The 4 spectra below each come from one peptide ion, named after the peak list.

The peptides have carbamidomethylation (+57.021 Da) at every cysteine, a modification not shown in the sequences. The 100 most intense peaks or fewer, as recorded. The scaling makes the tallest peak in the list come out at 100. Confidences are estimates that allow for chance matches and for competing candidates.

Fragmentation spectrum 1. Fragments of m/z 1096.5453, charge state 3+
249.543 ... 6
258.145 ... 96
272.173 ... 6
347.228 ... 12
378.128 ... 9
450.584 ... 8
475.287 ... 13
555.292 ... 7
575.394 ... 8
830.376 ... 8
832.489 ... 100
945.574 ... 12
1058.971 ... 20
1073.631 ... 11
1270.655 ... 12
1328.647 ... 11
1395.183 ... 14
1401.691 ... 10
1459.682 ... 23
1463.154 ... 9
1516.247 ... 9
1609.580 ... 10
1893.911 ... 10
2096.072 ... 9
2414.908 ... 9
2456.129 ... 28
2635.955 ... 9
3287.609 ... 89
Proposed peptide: SGIIDFDDFAHSRDHCLEVQLPFLQSIK
P(correct): 90%
Not ruled out: -
Chemical formula: C147H223N39O45S | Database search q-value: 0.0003
What each peak is: 347.228 (y3), 475.287 (y4), 832.489 (y7), 945.574 (y8), 1073.631 (y9), 1270.655 (y21 2+), 1401.691 (y23 2+), 258.145 (b3), 2456.129 (b21), 3287.609 (prec), 378.128 (int. DFD)

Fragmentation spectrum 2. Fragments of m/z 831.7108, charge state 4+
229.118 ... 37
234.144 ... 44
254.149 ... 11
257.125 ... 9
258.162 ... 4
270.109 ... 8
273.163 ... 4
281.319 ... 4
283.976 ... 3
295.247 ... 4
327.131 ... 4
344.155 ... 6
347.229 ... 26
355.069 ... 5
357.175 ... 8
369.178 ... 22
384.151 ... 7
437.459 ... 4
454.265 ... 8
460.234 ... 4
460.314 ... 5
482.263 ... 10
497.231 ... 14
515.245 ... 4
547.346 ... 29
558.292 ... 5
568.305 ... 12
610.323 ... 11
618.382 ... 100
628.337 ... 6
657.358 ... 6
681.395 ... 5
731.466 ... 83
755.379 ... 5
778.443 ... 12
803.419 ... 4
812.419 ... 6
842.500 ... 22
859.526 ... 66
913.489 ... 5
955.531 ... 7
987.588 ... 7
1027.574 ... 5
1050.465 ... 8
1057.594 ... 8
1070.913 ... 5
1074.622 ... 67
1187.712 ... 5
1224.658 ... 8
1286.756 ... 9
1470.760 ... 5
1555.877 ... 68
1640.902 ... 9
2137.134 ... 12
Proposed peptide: IDQGTIWVNKDTVVAKPGDVISQQLASLLSK
P(correct): 99%
Not ruled out: -
Chemical formula: C148H247N39O47 | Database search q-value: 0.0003
What each peak is: 234.144 (y2), 347.229 (y3), 460.314 (y4), 547.346 (y5), 618.382 (y6), 731.466 (y7), 859.526 (y8), 987.588 (y9), 1074.622 (y10), 1187.712 (y11), 1286.756 (y12), 1555.877 (y15), 778.443 (y15 2+), 842.500 (y16 2+), 1070.913 (y30 3+), 229.118 (b2), 357.175 (b3), 515.245 (b5), 628.337 (b6), 913.489 (b8), 1470.760 (b13), 2137.134 (b20), 1057.594 (y10-NH3), 497.231 (b5-H2O), 610.323 (b6-H2O), 812.419 (b15-NH3 2+), 1224.658 (b23-NH3 2+), 257.125 (int. QQ), 270.109 (int. PGD), 344.155 (int. SQQ), 369.178 (int. PGDV), 482.263 (int. PGDVI)

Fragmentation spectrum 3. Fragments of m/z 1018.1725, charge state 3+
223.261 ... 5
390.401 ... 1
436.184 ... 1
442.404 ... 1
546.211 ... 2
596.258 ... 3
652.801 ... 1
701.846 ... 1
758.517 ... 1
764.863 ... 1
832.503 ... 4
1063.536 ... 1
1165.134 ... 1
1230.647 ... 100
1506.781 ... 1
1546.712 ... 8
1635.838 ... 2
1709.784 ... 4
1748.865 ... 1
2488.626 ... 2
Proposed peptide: FCHTTPFYHLLEYIPGEDFVQIGIR
P(correct): 90%
Not ruled out: -
Chemical formula: C144H206N34O38S | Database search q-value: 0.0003
What each peak is: 832.503 (y7), 1230.647 (y11), 1506.781 (y13), 1635.838 (y14), 546.211 (b4), 596.258 (b9 2+), 652.801 (b10 2+), 1546.712 (b12), 1709.784 (b13), 764.863 (b12-H2O 2+)

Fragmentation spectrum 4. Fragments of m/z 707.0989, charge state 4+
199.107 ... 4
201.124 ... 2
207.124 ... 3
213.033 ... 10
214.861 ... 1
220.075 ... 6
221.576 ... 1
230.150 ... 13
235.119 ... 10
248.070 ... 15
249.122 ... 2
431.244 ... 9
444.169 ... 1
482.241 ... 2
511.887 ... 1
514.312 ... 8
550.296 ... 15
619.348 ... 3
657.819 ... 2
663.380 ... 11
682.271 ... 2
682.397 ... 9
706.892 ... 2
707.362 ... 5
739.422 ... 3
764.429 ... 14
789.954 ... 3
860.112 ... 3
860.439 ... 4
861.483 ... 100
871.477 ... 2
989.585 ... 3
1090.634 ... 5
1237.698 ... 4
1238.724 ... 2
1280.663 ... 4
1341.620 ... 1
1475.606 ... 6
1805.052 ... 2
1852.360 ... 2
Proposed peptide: SCPHCGKEQYDLIFTKPTIFVER
P(correct): 99%
Not ruled out: -
Chemical formula: C126H193N33O37S2 | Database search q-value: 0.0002
What each peak is: 550.296 (y4), 663.380 (y5), 764.429 (y6), 861.483 (y7), 431.244 (y7 2+), 989.585 (y8), 1090.634 (y9), 1237.698 (y10), 619.348 (y10 2+), 789.954 (y13 2+), 871.477 (y14 2+), 860.112 (y21 3+), 248.070 (b2), 1475.606 (b12), 1280.663 (y21-H2O 2+), 220.075 (a2), 199.107 (int. PT), 207.124 (int. PH-CO), 230.150 (int. TK), 235.119 (int. PH), 249.122 (int. FT), 860.439 (y21 3+ 13C)

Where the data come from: Sample source (organism): Nitrososphaera viennensis EN76. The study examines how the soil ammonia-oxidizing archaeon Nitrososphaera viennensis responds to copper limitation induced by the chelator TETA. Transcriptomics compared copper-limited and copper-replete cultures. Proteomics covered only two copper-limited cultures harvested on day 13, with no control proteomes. Proteins were digested with trypsin. The data come from Q Exactive Plus. The software merged each recognised isotope cluster into one peak at charge 1.